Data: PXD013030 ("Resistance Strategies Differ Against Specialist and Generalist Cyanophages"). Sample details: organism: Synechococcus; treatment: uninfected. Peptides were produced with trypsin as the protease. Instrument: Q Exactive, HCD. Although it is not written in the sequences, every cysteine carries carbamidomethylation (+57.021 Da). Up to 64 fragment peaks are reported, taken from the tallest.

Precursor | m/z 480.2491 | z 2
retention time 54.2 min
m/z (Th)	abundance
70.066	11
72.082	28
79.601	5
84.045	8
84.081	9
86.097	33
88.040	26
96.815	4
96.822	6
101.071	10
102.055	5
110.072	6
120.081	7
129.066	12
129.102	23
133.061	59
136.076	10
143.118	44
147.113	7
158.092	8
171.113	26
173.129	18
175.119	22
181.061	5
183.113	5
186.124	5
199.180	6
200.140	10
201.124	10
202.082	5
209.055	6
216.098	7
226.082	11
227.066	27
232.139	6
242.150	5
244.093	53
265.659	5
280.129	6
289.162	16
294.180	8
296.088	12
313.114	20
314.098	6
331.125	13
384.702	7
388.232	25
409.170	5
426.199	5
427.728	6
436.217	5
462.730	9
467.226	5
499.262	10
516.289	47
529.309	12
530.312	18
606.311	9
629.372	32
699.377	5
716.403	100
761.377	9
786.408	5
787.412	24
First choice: DQSLQVNR, 0.99
Theoretical neutral mass: 958.4832 Da
Mass error: +0.5 ppm
Backbone bonds with an ion: 6 of 7
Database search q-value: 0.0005
Interpreted peaks: 72.08 is imm V; 84.05 is imm Q-NH3; 86.10 is imm L/I; 88.04 is a1; 101.07 is imm Q; 158.09 is y1-NH3; 173.13 is SL-CO internal; 175.12 is y1; 183.11 is SL-H2O internal; 201.12 is SL internal; 216.10 is a2; 226.08 is b2-H2O; 227.07 is b2-NH3; 242.15 is LQ internal; 244.09 is b2; 289.16 is y2; 313.11 is b3-H2O; 314.10 is b3-NH3; 331.13 is b3; 388.23 is y3; 426.20 is b4-H2O; 499.26 is y4-NH3; 516.29 is y4; 629.37 is y5; 699.38 is y6-NH3; 716.40 is y6